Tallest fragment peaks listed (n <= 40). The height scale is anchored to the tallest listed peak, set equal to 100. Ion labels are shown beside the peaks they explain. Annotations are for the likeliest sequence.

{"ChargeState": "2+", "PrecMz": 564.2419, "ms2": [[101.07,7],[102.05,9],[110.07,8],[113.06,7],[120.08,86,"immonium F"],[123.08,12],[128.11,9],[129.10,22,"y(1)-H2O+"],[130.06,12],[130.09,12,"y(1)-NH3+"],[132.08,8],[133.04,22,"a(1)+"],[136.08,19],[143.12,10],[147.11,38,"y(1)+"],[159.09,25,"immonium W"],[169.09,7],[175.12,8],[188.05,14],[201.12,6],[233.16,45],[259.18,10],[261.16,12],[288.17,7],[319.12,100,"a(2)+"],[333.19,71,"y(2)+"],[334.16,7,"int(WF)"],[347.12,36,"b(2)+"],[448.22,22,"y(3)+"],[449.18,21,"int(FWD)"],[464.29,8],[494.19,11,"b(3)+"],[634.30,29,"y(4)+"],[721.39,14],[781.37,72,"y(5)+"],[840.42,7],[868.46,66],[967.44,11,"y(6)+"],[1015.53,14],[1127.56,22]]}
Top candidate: C[Carbamidomethyl]WFWDWK, 99%
Precursor error: -0.2 ppm
Share of listed intensity explained: 63%
Bonds covered: 6 of 6
Neutral mass: 1126.469 Da
Order taken from the database: none

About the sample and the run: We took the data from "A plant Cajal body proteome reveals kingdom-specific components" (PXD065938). Sample: Nicotiana benthamiana. Conditions of this sample: material: leaf nuclear fractions and isolated Cajal bodies; extract: fluorescence-activated sorted nuclei and particles, crosslink reversed; method: label-free, Orbitrap Exploris 480, top20 HCD; pooled peak list. Proteolytic enzyme: trypsin. The peak lists were processed by MaxQuant, which moves fragments of known charge to their 1+ m/z.